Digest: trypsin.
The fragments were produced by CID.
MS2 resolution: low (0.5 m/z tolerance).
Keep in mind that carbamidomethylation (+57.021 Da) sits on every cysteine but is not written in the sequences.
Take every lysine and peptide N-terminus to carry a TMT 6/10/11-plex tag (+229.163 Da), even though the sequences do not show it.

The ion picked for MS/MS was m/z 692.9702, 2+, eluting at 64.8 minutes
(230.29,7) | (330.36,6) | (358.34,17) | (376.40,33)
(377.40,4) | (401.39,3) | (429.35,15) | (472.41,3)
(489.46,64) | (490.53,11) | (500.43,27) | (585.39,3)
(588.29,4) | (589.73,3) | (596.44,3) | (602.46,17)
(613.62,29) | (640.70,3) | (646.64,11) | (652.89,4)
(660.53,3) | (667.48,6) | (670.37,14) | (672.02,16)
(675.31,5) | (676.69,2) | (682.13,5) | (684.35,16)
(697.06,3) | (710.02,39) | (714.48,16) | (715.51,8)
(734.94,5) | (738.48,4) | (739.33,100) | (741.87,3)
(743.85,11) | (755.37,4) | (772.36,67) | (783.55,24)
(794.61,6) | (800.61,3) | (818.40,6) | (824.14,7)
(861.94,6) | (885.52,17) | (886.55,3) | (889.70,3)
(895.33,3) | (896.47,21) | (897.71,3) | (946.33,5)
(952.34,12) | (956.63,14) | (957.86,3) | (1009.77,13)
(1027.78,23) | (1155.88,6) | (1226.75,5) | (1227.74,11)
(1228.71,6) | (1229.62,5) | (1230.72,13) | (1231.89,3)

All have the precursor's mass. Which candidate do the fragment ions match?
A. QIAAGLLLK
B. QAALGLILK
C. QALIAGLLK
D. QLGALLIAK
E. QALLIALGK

Answer: B
Matched b and y ions: 12 for A, 16 for B, 11 for C, 5 for D and 7 for E.

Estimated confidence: 99%
Fragment assignments: 376.40 = y1; 489.46 = y2; 602.46 = y3; 772.36 = y5; 885.52 = y6; 956.63 = y7; 1027.78 = y8; 429.35 = b2; 500.43 = b3; 613.62 = b4; 670.37 = b5; 783.55 = b6; 896.47 = b7; 1009.77 = b8; 596.44 = b4-NH3; 330.36 = a1; 401.39 = a2; 684.35 = p-H2O^2+; 377.40 = y1 13C; 490.53 = y2 13C; 886.55 = y6 13C